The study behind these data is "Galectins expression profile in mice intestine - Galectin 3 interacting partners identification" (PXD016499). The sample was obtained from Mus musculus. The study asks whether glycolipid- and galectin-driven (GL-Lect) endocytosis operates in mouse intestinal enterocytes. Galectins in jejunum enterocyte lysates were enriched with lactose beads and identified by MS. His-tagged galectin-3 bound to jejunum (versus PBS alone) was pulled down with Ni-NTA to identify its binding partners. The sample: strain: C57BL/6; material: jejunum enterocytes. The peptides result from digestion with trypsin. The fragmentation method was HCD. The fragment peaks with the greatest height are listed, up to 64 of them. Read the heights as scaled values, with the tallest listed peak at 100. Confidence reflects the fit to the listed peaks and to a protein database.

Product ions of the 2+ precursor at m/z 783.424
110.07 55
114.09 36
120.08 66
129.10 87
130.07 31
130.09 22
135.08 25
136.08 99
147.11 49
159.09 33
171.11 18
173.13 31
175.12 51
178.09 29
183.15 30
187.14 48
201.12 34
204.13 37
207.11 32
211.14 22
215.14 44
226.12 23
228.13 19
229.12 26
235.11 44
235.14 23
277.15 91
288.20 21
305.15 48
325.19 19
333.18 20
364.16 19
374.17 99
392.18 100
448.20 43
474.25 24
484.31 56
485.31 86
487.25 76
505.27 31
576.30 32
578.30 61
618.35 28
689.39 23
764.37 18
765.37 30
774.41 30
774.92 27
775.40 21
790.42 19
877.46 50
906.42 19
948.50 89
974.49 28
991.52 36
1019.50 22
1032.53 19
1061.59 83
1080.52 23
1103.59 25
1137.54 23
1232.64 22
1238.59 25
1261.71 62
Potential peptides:
  [Acetyl]-VYSILASTLKDEGK | 0.85
PTMs: acetylation on the N-terminus; Chemical formula: C70H116N16O24; Calculated monoisotopic mass: 1564.8348 Da; Share of listed intensity explained: 54%; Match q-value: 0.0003; Species: Mus musculus; Residues the ladder does not order: V1-Y2
Annotation:
114.09  a1
129.10  y1-H2O
130.09  y1-NH3
136.08  immonium Y
147.11  y1
173.13  SI-CO internal
187.14  TL-CO internal
201.12  SI internal
204.13  y2
215.14  TL internal
277.15  a2
305.15  b2
333.18  y3
374.17  b3-H2O
392.18  b3
448.20  y4
487.25  b4-H2O
505.27  b4
576.30  y5
618.35  b5
689.39  b6
790.42  y7
877.46  b8
948.50  y9
1061.59  y10
1261.71  y12